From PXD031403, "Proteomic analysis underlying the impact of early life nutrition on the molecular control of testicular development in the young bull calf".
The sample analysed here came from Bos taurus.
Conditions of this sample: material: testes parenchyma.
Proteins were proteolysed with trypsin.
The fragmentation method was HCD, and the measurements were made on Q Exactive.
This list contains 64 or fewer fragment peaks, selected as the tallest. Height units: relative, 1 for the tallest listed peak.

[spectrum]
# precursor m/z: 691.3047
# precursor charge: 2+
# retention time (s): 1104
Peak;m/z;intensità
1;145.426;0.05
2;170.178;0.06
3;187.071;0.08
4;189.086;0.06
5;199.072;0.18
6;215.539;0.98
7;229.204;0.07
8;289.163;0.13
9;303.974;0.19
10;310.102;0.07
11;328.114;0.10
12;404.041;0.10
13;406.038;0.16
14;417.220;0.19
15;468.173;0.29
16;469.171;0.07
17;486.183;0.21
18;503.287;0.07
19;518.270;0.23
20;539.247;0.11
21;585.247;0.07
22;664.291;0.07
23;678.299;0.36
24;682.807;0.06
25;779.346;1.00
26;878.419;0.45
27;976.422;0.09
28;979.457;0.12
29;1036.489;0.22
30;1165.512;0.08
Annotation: [(187.07, "int(EG)"), (189.09, "a2"), (199.07, "b2-H2O"), (289.16, "y3"), (328.11, "b3-H2O"), (417.22, "y5"), (486.18, "b5-H2O"), (518.27, "y6"), (585.25, "b6-H2O"), (678.30, "y7"), (779.35, "y8"), (878.42, "y9"), (979.46, "y10"), (1036.49, "y11"), (1165.51, "y12")]
Best match: ESEGTVTC(cam)TGAGGR
Confidence in the match: 0.99
Mods: carbamidomethylation on C8
Elemental formula: C52H88N18O24S
Precursor error: +0.6 ppm
Matched intensity: 59%
Protein's organism: Bos taurus
Observed mass: 1380.595 Da